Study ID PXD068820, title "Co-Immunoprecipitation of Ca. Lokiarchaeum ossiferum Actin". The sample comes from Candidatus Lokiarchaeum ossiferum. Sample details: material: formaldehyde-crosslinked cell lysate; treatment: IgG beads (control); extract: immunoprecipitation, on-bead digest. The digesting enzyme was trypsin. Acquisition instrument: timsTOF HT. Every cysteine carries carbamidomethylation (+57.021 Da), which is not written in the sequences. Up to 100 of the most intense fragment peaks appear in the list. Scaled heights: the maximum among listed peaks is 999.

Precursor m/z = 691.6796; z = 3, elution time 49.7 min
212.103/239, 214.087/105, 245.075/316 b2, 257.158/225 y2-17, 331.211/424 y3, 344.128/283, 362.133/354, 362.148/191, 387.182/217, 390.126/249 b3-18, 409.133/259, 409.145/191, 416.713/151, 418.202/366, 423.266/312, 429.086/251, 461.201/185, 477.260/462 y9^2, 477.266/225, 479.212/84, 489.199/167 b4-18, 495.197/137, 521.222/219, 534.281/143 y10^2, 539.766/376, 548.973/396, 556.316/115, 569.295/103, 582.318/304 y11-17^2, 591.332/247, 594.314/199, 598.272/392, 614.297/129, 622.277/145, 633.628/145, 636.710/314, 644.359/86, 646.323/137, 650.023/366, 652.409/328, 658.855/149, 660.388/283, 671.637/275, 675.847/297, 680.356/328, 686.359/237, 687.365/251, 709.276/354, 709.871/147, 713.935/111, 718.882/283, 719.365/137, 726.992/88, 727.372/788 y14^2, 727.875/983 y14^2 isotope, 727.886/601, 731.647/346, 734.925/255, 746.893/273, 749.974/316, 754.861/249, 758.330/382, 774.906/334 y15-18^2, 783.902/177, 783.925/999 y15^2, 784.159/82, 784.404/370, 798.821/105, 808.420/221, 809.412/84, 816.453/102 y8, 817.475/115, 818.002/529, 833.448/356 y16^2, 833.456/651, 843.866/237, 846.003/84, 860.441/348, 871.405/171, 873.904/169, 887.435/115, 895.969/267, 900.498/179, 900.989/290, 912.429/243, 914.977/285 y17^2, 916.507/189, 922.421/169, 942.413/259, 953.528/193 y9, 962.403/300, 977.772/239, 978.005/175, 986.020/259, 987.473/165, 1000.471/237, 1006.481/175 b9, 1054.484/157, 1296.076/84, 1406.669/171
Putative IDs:
1. EDYVISDALNHGSIIDGVR | 0.90
Modifications: none
Error: -0.2 ppm
Matched intensity: 25%
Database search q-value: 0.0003
Taxon: Candidatus Lokiarchaeum
Neutral mass: 2072.017 Da
Residues whose order the peaks leave open: E1-D2, S6-L9, G12-D16, G17-R19